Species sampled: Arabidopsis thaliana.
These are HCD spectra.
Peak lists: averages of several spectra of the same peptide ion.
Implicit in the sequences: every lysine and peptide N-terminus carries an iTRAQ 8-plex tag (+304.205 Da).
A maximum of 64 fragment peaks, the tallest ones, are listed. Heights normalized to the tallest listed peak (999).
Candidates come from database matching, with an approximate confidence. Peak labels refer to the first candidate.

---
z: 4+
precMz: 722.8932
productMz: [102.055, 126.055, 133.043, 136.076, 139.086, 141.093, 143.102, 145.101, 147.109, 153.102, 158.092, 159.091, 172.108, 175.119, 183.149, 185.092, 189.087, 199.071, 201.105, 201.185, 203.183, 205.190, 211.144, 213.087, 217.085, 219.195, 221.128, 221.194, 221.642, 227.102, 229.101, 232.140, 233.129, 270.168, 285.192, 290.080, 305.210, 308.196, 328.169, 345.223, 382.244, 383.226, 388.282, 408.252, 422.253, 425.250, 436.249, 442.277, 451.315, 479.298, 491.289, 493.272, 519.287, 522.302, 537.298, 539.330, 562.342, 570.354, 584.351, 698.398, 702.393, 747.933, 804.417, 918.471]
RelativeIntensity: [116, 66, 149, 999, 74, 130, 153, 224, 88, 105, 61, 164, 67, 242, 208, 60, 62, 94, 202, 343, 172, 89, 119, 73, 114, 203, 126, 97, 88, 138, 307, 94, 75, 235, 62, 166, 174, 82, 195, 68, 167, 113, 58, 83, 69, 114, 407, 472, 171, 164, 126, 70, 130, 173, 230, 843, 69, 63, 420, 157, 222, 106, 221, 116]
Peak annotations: y1 175.119 | y2 232.140 | y3 345.223 | y4 442.277 | y4^2 221.642 | y5 539.330 | y5^2 270.168 | y6 702.393 | y8 918.471 | b1 436.249 | b2 537.298 | b5^2 584.351 | b7^2 698.398 | b8^2 747.933 | y1-NH3 158.092 | y4-NH3 425.250 | y5-NH3 522.302 | b2-H2O 519.287 | int. PL-CO 183.149 | int. SE-CO 189.087 | int. SE-H2O 199.071 | int. PM-CO 201.105 | int. PL 211.144 | int. SE 217.085 | int. PM 229.101 | int. PPL 308.196 | int. PMV 328.169 | imm E 102.055 | imm Y 136.076 | intact tag 305.210
Ranked matches:
1) MTPTKPMVVETFSEYPPLGR | secure, 99%
Monoisotopic mass: 2887.5437 Da
Bonds covered: 12 of 19